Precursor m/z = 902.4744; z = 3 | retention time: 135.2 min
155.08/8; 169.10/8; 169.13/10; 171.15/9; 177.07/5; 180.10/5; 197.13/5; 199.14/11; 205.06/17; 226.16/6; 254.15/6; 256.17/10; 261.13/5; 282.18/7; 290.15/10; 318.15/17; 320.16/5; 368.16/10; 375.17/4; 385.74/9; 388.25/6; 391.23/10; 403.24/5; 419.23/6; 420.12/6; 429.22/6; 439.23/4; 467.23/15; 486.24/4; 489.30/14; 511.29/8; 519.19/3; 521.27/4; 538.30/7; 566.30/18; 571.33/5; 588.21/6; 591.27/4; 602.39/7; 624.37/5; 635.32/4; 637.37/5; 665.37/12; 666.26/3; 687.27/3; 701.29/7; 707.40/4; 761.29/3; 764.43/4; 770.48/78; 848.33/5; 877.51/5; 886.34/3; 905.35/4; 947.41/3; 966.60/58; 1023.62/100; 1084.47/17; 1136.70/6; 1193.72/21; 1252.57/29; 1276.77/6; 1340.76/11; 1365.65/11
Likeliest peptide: VVGYFVSGC[+57.0215]DPAIM[+15.9949]GIGPVPAITGALK
Posterior probability: 99%
Other contenders: none
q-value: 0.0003
Protein: 3-ketoacyl-CoA thiolase, mitochondrial (Acaa2, P13437)
Protein positions: 279-305
Organism: Rattus norvegicus
Order taken from the database: S7-D10, P11-A12, P18-V19, P20-A21, G24-K27
Marked peaks: 388.25 y4+ | 489.30 y5+ | 602.39 y6+ | 770.48 y8+ | 385.74 y8++ | 966.60 y10+ | 1023.62 y11+ | 1136.70 y12+ | 1193.72 y13+ | 1340.76 y14+ | 199.14 b2+ | 256.17 b3+ | 419.23 b4+ | 566.30 b5+ | 665.37 b6+ | 1084.47 b10+ | 1252.57 b12+ | 1365.65 b13+ | 1276.77 y14-CH4SO+ | 171.15 a2+ | 391.23 a4+ | 538.30 a5+ | 637.37 a6+ | 155.08 int(GP) | 169.10 int(PA) | 169.13 int(PV-CO) | 177.07 int(M[+15.9949]G-CO) | 197.13 int(PV) | 205.06 int(M[+15.9949]G) | 254.15 int(GPV) | 261.13 int(IM[+15.9949]) | 282.18 int(PAI) | 318.15 int(IM[+15.9949]G) | 320.16 int(VGY) | 368.16 int(GYF) | 375.17 int(M[+15.9949]GIG) | 420.12 int(SGC[+57.0215]D) | 429.22 int(PAIM[+15.9949]) | 467.23 int(VGYF) | 486.24 int(PAIM[+15.9949]G) | 511.29 int(PAITGA)

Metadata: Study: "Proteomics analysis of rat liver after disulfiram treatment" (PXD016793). The biological source of the sample is Rattus norvegicus. Sample conditions: strain: Sprague-Dawley; material: liver; treatment: none (standard diet alone); dose: 0 mg/kg body weight; medium: standard diet; time: 12 weeks. Peptides were generated by digestion with trypsin. Acquired on Q Exactive with HCD.